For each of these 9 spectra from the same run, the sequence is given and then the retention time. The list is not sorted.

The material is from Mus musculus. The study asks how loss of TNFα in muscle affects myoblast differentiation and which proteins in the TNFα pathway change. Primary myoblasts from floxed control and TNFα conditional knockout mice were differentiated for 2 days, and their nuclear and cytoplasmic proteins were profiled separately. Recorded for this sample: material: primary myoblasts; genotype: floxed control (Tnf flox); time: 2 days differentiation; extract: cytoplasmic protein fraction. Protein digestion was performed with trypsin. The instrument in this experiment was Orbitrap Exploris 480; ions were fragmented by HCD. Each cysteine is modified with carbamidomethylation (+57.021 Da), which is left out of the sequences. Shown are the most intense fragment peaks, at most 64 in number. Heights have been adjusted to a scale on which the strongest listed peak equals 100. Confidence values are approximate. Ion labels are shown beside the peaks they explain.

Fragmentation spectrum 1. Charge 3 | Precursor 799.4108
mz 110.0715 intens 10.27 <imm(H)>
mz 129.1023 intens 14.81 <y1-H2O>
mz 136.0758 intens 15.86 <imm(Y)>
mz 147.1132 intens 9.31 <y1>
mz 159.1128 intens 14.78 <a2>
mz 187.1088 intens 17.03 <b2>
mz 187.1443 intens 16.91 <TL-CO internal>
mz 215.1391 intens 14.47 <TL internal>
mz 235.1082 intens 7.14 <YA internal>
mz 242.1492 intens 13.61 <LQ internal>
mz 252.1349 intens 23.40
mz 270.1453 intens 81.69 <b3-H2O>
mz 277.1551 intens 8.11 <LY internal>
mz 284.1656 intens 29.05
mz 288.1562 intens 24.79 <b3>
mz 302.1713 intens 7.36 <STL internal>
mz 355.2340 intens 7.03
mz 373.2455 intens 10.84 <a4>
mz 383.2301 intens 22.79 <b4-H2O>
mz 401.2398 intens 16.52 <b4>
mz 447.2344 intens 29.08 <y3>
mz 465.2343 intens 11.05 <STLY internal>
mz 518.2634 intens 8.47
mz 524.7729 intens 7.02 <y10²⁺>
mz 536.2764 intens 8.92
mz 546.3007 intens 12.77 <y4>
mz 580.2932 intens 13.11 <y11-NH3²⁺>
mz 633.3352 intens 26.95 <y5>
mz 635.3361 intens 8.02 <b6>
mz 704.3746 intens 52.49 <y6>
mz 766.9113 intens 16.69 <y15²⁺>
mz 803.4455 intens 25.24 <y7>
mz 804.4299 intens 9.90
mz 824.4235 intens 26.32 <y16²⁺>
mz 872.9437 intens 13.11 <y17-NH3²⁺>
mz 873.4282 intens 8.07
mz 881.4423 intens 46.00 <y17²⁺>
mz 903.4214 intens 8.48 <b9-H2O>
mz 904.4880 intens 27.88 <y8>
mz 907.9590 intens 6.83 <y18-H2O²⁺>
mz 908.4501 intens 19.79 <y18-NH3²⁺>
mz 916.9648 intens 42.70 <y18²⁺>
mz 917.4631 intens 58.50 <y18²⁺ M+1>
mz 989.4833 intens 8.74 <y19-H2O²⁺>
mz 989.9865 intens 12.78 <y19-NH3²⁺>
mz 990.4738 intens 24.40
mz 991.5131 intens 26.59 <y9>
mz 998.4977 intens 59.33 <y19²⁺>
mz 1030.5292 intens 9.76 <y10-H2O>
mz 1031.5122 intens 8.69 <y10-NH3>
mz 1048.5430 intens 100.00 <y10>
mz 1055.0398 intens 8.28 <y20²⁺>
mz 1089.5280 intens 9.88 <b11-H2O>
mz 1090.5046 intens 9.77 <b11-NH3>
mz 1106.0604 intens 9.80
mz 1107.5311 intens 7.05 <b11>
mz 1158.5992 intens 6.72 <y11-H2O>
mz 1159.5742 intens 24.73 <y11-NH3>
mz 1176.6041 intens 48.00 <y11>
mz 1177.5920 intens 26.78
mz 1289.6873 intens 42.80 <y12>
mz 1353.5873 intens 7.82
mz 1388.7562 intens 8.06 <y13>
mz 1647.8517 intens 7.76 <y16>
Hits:
1) VSTLYANN(deam)GSVLQGSTVASVYHK: 98%
Retention time: 55.1 min

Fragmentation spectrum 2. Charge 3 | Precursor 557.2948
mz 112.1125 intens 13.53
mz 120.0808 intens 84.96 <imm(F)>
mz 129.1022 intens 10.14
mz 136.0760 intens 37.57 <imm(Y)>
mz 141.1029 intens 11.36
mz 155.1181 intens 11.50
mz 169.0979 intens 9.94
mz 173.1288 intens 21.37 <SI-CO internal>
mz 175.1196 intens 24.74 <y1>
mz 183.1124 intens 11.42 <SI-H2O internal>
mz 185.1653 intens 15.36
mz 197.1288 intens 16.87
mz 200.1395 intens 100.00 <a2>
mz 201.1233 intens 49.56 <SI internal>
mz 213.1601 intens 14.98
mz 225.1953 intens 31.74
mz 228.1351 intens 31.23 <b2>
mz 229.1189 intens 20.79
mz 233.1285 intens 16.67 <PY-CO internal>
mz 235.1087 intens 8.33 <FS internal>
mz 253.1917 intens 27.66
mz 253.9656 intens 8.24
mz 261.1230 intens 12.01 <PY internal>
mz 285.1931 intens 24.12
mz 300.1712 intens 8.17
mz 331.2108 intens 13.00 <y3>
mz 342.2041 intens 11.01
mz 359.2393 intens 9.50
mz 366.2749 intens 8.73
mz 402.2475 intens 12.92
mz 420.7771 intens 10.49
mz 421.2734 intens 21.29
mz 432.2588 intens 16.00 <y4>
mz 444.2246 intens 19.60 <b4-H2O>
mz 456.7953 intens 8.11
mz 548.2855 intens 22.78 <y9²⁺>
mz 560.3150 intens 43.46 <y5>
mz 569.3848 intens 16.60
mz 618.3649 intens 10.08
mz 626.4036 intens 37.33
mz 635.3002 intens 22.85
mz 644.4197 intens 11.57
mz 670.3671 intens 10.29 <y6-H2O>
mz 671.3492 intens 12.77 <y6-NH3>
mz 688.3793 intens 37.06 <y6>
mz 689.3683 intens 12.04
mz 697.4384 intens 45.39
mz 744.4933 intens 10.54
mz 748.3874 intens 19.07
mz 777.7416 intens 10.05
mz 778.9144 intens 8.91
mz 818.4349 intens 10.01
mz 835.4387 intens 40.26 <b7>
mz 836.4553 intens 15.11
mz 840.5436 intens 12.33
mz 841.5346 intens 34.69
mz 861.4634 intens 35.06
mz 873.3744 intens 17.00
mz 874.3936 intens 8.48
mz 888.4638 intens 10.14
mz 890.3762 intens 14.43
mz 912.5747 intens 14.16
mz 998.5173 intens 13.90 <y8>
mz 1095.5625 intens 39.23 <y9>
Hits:
1) NIFSIPYFQQTGVR: 99%
Retention time: 81.9 min

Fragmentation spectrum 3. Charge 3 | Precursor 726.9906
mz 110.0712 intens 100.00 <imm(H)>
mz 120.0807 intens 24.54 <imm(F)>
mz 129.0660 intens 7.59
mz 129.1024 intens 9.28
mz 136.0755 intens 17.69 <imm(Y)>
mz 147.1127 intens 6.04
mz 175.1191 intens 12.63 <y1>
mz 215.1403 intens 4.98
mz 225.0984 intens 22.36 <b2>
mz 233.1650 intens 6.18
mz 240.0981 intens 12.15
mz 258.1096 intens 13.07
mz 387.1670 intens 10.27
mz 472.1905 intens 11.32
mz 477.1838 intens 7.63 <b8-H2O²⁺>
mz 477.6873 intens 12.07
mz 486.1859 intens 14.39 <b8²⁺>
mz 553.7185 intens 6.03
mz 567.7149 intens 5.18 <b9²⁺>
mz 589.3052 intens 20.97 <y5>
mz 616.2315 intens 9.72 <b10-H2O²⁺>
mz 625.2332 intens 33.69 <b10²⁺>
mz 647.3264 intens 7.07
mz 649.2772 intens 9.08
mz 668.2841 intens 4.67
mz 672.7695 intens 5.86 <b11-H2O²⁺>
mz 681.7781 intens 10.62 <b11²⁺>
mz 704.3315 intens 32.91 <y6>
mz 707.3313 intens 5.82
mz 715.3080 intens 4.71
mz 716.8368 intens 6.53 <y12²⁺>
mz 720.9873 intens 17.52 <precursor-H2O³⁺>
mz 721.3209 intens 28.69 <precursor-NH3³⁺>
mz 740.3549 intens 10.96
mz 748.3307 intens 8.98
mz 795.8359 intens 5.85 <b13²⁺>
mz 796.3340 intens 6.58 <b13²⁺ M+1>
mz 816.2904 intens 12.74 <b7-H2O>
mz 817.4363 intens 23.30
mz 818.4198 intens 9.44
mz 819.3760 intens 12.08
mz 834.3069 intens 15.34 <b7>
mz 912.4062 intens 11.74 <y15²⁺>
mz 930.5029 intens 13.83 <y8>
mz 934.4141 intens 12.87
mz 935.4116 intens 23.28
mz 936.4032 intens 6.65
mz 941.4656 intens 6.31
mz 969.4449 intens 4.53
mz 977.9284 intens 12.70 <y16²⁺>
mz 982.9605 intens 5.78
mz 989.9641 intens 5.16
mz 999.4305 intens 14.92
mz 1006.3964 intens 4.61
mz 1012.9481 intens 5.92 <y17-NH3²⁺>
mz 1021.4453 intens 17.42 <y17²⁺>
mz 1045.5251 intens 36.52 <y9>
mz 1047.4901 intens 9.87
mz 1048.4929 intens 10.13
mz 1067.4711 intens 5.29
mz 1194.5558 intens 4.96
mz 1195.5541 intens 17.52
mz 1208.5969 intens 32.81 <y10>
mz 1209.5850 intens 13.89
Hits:
1) HSMDEFSHYDLLDANTQR: 99%
Retention time: 50.6 min

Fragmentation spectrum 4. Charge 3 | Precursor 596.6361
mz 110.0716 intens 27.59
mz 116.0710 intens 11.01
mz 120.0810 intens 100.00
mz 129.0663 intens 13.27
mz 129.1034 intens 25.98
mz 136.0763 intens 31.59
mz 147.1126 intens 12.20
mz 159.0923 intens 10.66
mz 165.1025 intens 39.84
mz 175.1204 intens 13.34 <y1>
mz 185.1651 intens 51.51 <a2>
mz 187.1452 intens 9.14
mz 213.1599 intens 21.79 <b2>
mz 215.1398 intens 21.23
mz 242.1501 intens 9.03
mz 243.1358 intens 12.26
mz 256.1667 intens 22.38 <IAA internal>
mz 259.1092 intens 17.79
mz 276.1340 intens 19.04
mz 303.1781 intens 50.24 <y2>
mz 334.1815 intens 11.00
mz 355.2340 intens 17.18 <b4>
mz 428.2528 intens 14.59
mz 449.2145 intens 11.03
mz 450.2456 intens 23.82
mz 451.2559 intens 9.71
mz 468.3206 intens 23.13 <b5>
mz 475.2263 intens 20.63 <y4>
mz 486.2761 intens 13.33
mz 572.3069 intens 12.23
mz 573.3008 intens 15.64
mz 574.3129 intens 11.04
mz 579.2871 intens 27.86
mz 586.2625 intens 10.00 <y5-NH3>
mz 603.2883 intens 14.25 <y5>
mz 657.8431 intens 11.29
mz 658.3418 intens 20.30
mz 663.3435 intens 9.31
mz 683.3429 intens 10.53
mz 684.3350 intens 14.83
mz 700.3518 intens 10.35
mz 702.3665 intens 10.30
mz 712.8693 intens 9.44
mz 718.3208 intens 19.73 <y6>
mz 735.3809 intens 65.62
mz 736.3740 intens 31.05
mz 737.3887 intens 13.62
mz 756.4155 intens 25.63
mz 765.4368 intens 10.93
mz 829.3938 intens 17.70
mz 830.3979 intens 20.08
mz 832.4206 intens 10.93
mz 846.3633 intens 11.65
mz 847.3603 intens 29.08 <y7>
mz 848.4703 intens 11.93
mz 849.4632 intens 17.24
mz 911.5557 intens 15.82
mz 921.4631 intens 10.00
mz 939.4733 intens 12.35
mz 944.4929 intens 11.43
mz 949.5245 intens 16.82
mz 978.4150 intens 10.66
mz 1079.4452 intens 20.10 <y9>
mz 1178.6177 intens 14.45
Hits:
1) VIAALLQTMEDQGN(deam)QR: 98%
Retention time: 70.3 min

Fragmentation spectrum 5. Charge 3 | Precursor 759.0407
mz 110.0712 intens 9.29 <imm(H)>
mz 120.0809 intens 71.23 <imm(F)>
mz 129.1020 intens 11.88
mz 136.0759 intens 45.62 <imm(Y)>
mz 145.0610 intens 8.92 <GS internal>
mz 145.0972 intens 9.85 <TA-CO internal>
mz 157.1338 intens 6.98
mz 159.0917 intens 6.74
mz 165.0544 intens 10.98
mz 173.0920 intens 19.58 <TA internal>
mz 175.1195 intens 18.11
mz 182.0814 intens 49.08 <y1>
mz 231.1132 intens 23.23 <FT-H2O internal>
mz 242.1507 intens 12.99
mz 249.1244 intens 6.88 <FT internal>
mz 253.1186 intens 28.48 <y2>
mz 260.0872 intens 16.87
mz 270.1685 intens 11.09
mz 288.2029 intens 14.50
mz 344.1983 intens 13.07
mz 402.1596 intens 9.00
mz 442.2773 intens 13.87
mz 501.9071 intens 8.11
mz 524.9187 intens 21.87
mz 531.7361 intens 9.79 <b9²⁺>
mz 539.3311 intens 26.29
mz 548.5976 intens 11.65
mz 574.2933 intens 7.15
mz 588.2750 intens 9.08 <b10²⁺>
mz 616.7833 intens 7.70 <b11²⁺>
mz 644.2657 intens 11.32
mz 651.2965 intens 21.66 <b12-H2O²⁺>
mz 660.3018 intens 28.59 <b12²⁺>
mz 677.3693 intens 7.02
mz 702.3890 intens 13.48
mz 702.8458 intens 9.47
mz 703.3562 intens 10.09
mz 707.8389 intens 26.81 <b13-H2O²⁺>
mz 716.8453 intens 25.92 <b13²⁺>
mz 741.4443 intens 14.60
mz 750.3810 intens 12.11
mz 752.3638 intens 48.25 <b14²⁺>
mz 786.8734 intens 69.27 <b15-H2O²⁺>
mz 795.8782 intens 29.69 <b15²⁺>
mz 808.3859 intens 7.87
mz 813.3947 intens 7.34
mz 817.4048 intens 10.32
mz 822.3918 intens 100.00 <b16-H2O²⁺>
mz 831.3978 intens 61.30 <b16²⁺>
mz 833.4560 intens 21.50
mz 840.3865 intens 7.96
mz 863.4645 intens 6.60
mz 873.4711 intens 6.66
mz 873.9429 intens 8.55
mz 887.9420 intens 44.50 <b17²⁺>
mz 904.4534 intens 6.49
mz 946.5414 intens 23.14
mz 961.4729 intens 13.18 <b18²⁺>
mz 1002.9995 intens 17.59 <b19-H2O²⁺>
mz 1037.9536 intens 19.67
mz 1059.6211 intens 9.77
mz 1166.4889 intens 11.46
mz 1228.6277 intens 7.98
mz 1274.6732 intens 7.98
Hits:
1) MTHHHPTGYLGSLASALFTAY: 99%
Retention time: 79.9 min

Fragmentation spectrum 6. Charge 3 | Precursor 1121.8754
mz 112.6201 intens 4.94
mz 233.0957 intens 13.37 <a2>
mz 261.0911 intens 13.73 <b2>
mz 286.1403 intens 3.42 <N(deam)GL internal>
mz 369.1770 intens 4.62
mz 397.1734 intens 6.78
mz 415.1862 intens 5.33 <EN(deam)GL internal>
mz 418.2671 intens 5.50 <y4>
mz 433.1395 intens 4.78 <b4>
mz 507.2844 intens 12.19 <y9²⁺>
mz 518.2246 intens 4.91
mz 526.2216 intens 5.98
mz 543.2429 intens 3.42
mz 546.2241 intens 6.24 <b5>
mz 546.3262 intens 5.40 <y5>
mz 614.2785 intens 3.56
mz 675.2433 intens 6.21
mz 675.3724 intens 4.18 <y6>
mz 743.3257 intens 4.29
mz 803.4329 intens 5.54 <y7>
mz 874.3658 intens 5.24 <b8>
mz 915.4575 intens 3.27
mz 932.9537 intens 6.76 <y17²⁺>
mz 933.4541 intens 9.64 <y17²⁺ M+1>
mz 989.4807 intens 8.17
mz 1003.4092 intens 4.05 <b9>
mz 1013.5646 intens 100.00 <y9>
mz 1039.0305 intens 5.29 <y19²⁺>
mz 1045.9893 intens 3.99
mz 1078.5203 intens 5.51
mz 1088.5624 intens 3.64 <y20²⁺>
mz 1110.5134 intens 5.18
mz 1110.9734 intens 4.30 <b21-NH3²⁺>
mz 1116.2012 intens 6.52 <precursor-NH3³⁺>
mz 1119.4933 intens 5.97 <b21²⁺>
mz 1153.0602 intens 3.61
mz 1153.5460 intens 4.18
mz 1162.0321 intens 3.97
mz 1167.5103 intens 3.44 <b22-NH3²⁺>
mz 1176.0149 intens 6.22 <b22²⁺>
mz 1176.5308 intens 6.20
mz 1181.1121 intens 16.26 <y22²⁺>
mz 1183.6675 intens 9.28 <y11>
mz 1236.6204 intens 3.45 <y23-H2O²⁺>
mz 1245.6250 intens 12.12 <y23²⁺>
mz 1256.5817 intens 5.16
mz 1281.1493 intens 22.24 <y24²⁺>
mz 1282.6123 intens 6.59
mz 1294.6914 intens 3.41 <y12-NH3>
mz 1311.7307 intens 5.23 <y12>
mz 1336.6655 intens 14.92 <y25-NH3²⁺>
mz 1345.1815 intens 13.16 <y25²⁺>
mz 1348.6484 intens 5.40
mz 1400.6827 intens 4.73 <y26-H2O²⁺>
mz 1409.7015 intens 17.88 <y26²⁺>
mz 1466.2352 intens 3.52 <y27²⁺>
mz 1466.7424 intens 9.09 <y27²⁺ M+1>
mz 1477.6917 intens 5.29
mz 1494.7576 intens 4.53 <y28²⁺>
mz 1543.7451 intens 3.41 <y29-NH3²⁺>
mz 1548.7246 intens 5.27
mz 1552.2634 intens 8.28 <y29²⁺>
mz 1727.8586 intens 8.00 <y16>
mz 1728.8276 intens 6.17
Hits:
1) MEN(deam)GLEQAEGQVVLHGDEDQGIPLQEQGTLK: 98%
Retention time: 64.9 min

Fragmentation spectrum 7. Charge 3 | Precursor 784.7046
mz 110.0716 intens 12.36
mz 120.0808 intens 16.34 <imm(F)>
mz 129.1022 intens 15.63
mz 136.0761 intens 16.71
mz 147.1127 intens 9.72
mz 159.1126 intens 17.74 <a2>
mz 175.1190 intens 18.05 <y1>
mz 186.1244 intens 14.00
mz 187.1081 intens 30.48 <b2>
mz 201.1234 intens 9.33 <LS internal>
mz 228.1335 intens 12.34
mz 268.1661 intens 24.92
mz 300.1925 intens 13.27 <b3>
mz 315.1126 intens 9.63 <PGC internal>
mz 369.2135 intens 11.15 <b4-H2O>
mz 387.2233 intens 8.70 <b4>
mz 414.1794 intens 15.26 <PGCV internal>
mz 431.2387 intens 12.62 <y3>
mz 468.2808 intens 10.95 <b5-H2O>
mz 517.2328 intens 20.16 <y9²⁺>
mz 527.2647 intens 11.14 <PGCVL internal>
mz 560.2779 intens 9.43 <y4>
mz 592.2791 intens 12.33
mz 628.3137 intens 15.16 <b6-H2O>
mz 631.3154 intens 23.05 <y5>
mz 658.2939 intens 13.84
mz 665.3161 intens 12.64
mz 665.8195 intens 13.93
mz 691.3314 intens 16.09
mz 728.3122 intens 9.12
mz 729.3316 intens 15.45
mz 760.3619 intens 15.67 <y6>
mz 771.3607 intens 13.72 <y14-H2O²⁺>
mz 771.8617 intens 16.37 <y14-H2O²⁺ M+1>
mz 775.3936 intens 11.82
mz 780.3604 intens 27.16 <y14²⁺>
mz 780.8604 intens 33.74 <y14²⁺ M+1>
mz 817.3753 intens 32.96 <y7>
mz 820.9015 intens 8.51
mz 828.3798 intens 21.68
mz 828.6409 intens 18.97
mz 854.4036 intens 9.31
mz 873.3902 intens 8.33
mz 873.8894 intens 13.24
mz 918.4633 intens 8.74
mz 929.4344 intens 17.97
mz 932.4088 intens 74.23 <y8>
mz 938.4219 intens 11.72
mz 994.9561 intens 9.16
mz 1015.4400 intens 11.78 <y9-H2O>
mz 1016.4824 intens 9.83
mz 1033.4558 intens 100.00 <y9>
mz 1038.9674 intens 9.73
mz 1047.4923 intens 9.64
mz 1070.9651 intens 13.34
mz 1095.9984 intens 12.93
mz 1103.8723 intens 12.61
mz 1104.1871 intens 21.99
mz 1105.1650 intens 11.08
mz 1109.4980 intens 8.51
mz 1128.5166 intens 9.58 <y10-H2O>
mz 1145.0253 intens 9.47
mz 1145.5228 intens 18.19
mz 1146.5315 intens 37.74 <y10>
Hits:
1) SVLSVCFPGCVLTN(deam)GEAEQQR: 99%
Retention time: 77.2 min

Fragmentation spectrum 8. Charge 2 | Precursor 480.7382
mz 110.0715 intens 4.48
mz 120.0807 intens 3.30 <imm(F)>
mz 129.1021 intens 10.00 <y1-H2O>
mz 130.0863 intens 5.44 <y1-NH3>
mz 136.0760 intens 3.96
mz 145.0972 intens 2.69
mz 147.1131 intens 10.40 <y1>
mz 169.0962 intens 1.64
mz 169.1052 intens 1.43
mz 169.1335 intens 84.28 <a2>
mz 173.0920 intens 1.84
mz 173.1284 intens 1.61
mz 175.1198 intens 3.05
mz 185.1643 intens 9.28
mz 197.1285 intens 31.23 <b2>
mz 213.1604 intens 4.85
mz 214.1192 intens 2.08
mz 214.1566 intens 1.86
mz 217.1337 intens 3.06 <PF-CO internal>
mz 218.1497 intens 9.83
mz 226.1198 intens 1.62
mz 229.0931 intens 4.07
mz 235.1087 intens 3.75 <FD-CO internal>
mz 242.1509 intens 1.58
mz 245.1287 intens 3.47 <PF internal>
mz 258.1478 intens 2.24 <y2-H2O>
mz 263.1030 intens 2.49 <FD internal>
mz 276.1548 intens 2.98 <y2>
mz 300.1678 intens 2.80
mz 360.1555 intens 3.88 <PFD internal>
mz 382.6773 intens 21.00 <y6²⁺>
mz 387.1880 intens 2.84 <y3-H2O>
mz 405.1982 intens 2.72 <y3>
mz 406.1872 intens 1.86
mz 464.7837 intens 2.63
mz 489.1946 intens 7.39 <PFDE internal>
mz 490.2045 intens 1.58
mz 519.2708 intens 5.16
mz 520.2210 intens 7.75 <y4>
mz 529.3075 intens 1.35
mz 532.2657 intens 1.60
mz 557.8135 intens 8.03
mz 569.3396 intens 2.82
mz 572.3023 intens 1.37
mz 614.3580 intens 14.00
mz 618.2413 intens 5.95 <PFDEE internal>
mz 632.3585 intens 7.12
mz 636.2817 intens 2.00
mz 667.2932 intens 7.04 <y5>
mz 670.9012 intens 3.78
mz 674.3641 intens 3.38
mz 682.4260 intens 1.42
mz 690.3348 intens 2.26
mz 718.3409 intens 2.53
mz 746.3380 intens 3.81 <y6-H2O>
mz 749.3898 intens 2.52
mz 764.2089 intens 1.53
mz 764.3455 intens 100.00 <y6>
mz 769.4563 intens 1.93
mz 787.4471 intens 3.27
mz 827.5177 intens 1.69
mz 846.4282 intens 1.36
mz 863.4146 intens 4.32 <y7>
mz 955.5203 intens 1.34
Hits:
1) PVPFDEEK: 99%
Retention time: 23.7 min

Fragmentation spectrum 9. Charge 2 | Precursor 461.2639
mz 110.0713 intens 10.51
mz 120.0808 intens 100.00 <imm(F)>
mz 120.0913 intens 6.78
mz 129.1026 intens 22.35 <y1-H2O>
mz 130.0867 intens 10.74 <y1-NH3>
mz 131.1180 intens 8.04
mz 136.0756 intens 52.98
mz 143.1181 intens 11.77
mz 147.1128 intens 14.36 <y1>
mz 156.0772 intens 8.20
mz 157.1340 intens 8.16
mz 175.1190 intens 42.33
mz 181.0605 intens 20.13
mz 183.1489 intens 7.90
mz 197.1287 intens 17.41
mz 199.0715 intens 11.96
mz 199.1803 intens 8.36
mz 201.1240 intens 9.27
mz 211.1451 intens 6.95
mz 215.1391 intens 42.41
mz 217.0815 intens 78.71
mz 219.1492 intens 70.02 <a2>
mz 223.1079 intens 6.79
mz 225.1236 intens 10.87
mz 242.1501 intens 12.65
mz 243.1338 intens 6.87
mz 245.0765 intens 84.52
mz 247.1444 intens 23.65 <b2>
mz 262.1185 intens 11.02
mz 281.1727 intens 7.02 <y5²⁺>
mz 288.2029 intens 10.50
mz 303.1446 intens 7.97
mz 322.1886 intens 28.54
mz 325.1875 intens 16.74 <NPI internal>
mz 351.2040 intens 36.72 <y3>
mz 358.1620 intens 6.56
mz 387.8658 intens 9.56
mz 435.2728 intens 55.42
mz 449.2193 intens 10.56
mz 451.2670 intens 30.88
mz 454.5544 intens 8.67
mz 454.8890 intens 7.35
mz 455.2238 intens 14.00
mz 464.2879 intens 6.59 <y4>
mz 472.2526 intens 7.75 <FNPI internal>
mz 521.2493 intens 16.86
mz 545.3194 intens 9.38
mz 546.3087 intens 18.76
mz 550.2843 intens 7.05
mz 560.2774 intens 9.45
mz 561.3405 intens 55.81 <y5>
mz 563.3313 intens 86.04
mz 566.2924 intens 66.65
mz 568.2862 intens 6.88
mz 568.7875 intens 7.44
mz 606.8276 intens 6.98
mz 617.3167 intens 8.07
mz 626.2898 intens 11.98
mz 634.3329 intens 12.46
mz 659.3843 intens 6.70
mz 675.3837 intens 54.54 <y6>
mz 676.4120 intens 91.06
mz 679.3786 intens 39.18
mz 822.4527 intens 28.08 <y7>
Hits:
1) VFNPIFGK: 99%
Retention time: 55.2 min